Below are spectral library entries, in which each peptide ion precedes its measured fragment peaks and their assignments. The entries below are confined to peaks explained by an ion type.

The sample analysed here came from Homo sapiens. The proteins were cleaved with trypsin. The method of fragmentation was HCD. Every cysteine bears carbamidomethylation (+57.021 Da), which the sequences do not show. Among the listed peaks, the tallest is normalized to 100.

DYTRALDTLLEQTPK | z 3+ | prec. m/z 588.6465
102.056: I = 20 = immonium E
129.103: I = 37 = y_1-H2O
130.087: I = 22 = y_1-NH3
136.076: I = 71 = immonium Y
147.113: I = 44 = y_1
187.144: I = 10 = internal-TL-CO
201.124: I = 16 = internal-LD-CO
215.140: I = 24 = internal-TL
226.155: I = 12 = y_2-H2O
229.118: I = 17 = internal-LD
243.134: I = 20 = internal-LE
244.166: I = 63 = y_2
251.103: I = 48 = a_2
345.213: I = 12 = y_3
358.203: I = 13 = y_6^2
468.724: I = 10 = b_8^2
473.275: I = 15 = y_4
584.301: I = 12 = y_5-H2O
602.315: I = 63 = y_5
607.289: I = 10 = b_5
715.400: I = 100 = y_6
720.370: I = 15 = b_6
743.427: I = 15 = y_13^2
835.395: I = 45 = b_7
918.436: I = 35 = b_8-H2O
919.425: I = 11 = b_8-NH3
936.445: I = 57 = b_8
1049.527: I = 30 = b_9
Confidence in the match: 99%

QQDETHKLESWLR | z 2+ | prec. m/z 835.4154
101.071: I = 2 = a_1
110.071: I = 8 = immonium H
159.092: I = 3 = immonium W
175.119: I = 21 = y_1
239.113: I = 5 = b_2-H2O
240.097: I = 5 = b_2-NH3
245.076: I = 3 = internal-DE
354.140: I = 6 = b_3-H2O
355.124: I = 6 = b_3-NH3
534.799: I = 8 = y_8^2
561.313: I = 15 = y_4
641.340: I = 3 = y_10-NH3^2
649.845: I = 3 = y_10^2
690.360: I = 11 = y_5
707.356: I = 6 = y_11^2
762.886: I = 3 = y_12-NH3^2
803.438: I = 25 = y_6
826.412: I = 65 = precursor-H2O^2
826.907: I = 100 = precursor-NH3^2
850.371: I = 6 = b_7-NH3
931.538: I = 21 = y_7
1068.595: I = 17 = y_8
1091.508: I = 2 = b_9-H2O
1169.635: I = 16 = y_9
1298.670: I = 3 = y_10
1413.690: I = 8 = y_11
Confidence in the match: 99%